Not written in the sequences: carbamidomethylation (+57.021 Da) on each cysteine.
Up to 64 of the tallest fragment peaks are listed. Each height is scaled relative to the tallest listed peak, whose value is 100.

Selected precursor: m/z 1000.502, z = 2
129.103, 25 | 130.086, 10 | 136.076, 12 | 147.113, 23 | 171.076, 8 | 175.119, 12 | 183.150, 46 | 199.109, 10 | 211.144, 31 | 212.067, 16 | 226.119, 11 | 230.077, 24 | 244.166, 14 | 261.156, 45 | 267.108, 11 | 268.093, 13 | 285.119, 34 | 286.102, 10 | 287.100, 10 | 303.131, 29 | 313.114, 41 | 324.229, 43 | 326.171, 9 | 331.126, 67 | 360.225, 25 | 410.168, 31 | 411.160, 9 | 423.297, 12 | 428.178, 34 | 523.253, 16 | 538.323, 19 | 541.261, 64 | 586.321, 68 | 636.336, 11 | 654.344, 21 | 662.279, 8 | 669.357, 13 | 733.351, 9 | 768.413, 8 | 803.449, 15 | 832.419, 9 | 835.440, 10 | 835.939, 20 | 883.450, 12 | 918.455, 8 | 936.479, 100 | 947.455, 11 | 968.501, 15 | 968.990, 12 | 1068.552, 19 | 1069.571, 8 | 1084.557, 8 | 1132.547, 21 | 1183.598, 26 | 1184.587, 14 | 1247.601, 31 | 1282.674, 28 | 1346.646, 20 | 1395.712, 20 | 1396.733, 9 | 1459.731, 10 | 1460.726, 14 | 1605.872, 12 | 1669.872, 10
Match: (+27.99)-SNTPILVDGKDVM(+15.99)PEVNK
Confidence in the match: 0.90
Modified residues: formylation on the N-terminus and oxidation on M13
Chemical formula: C85H142N22O31S
Theoretical neutral mass: 1998.9932 Da
Explained intensity: 71%
From protein: Glucose-6-phosphate isomerase (GPI, P06744)
Protein's organism: Homo sapiens
Peak labels:
147.113 → y1
261.156 → y2
360.225 → y3
586.321 → y5
733.351 → y6
832.419 → y7
947.455 → y8
1132.547 → y10
1247.601 → y11
1346.646 → y12
1459.731 → y13
1669.872 → y15
835.440 → y15²⁺
230.077 → b2
331.126 → b3
428.178 → b4
541.261 → b5
654.344 → b6
129.103 → y1-H2O
130.086 → y1-NH3
669.357 → y6-CH4SO
883.450 → y8-CH4SO
1183.598 → y11-CH4SO
803.449 → y15-CH4SO²⁺
212.067 → b2-H2O
313.114 → b3-H2O
410.168 → b4-H2O
523.253 → b5-H2O
636.336 → b6-H2O
918.455 → b17-H2O²⁺
303.131 → a3
968.501 → precursor-CH4SO²⁺
183.150 → int(PI-CO)
199.109 → int(TP)
211.144 → int(PI)
324.229 → int(PIL)
326.171 → int(PEV)
423.297 → int(PILV)
538.323 → int(PILVD)
835.939 → y15²⁺+i
1460.726 → y13+i

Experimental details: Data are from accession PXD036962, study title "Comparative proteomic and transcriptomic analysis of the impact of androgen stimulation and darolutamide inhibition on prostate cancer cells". Source species: Homo sapiens. Peptides were generated by digestion with trypsin. The mass spectrometer used was Q Exactive Plus, with HCD as the fragmentation method.